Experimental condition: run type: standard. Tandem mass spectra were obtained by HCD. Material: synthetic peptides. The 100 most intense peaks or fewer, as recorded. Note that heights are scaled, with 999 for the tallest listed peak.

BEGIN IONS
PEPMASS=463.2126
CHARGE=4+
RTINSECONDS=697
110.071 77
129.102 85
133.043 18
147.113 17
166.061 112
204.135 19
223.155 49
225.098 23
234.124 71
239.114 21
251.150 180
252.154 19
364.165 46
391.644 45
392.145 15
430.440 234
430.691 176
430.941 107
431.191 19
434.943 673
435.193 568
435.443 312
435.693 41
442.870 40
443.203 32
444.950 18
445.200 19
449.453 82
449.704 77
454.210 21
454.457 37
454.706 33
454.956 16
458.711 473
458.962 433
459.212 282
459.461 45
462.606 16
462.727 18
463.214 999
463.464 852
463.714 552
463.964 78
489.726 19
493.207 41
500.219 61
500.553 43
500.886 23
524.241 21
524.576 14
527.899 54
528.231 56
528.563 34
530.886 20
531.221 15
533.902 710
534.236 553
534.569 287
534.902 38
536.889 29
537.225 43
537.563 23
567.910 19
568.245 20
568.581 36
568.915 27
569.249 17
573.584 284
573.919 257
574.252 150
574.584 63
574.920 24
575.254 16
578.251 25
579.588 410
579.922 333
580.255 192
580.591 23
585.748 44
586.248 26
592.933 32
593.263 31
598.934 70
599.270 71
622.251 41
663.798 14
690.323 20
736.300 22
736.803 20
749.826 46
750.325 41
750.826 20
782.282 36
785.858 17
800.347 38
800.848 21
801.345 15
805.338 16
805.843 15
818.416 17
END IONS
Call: IHTGDRPYKC[Carbamidomethyl]EEC[Carbamidomethyl]GK [very strong]
PTMs: carbamidomethylation on C10 and carbamidomethylation on C13 | Share of listed intensity explained: 78% | Cleavages seen: 12 of 14
Peak assignments:
110.071	imm. H
129.102	y1-18
133.043	imm. C(cam)
147.113	y1
204.135	y2
223.155	a2
239.114	int HT
251.150	b2
252.154	b2 isotope
364.165	y3
391.644	y6^2
392.145	y6^2 isotope
434.943	y14^4
435.193	y14^4 isotope
435.443	y14^4 2nd isotope
435.693	y14^4 3rd isotope
442.870	y10^3
443.203	y10^3 isotope
458.711	precursor-18^4
458.962	precursor-17^4
459.212	precursor-17^4 isotope
459.461	precursor-17^4 2nd isotope
463.214	precursor^4
463.464	precursor^4 isotope
463.714	precursor^4 2nd isotope
463.964	precursor^4 3rd isotope
493.207	y4
500.219	y12^3
500.553	y12^3 isotope
500.886	y12^3 2nd isotope
524.241	b5
533.902	y13^3
534.236	y13^3 isotope
534.569	y13^3 2nd isotope
534.902	y13^3 3rd isotope
537.225	y8^2
568.581	b14^3
568.915	b14^3 isotope
569.249	b14^3 2nd isotope
579.588	y14^3
579.922	y14^3 isotope
580.255	y14^3 2nd isotope
580.591	y14^3 3rd isotope
585.748	y9^2
586.248	y9^2 isotope
622.251	y5
663.798	y10^2
749.826	y12^2
750.325	y12^2 isotope
750.826	y12^2 2nd isotope
782.282	y6
800.347	y13^2
800.848	y13^2 isotope
801.345	y13^2 2nd isotope